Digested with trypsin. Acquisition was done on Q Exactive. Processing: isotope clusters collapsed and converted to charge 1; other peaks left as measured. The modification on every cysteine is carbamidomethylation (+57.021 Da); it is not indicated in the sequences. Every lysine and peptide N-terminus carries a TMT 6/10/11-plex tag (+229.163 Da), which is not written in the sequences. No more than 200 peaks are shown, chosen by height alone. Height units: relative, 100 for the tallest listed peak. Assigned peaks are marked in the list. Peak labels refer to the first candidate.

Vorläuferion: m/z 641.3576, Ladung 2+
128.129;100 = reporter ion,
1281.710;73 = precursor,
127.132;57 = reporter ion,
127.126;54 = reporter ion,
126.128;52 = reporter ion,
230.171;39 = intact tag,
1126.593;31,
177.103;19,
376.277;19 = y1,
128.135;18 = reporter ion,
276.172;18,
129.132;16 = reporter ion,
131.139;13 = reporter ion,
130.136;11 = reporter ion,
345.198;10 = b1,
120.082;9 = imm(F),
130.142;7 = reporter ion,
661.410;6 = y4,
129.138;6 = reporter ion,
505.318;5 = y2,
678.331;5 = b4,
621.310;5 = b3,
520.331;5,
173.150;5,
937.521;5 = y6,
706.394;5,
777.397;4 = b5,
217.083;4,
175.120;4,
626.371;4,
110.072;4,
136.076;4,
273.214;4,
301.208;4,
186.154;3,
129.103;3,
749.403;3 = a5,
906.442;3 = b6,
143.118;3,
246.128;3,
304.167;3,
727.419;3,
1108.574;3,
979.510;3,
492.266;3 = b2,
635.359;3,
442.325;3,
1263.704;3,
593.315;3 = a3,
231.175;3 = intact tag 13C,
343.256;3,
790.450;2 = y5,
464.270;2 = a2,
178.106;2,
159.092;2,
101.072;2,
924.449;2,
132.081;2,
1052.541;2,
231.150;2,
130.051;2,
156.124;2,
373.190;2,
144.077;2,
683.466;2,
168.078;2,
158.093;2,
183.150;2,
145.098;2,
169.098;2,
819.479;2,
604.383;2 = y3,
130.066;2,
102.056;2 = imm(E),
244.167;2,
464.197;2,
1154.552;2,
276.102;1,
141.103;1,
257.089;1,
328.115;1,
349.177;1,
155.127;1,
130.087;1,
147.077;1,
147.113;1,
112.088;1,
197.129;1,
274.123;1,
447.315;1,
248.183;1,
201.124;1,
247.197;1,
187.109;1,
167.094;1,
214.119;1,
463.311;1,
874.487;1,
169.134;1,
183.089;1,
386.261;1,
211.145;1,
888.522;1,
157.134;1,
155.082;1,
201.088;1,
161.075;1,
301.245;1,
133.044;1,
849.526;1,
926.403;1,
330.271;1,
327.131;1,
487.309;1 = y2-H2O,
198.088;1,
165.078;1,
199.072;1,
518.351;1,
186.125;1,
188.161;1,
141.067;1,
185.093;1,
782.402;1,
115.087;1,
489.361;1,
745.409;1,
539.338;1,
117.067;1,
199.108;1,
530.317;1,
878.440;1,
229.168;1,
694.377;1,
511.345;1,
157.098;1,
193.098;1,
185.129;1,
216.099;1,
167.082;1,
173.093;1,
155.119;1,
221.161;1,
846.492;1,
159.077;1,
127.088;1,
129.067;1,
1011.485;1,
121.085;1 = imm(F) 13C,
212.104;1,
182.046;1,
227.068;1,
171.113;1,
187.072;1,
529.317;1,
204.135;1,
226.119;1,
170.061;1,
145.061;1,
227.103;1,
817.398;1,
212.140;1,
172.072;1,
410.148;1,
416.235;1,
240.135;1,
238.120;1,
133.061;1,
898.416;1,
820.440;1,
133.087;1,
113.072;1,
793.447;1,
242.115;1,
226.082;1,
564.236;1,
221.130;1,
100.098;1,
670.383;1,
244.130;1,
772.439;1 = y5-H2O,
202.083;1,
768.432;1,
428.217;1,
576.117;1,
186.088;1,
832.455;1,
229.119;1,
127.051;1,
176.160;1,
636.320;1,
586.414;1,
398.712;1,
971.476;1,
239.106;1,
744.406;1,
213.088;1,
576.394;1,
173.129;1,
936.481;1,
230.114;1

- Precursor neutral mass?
  Computed: 1280.701 Da. Method: (m/z − 1.00728) × 2.

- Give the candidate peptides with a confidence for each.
  DFEGVEK
Estimated probability: 0.99